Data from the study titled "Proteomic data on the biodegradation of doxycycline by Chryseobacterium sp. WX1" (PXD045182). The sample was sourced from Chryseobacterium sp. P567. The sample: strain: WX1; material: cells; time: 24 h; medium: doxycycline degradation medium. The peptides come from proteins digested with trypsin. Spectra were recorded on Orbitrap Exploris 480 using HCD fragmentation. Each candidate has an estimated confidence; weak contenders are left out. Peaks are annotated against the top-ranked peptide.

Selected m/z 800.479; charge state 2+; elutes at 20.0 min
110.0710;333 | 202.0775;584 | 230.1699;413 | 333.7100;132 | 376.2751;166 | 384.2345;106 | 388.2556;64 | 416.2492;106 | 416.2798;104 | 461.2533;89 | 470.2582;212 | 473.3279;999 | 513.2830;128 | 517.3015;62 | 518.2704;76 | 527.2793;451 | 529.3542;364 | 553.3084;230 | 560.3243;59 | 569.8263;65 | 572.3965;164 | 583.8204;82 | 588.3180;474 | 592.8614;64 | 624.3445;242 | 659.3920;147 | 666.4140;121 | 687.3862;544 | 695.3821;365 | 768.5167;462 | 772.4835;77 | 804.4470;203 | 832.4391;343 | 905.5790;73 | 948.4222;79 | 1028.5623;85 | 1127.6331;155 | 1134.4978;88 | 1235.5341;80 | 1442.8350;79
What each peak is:
m/z 473.33: y(2)
m/z 768.52: y(5)
m/z 230.17: cleaved tag
m/z 695.38: b(4)
m/z 832.44: b(5)
m/z 110.07: Imm-H
m/z 624.34: b(3)
m/z 553.31: b(2)
m/z 804.45: a(5)
m/z 376.28: y(1)
m/z 572.40: y(3)
m/z 1127.63: b(8)
m/z 416.25: b(1)
m/z 1028.56: b(7)
m/z 905.58: y(6)
m/z 388.26: a(1)
m/z 592.86: y(9)(2+)
Best candidate: (+229.16)-WHAAHPVVPK(+229.16) [0.99]
Modifications: a TMT 6/10/11-plex tag on the N-terminus and a TMT 6/10/11-plex tag on K10
Calculated mass: 1598.9451 Da
Explained intensity: 52%
Backbone bonds with an ion: 8 of 9
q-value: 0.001
Measured neutral mass: 1598.943 Da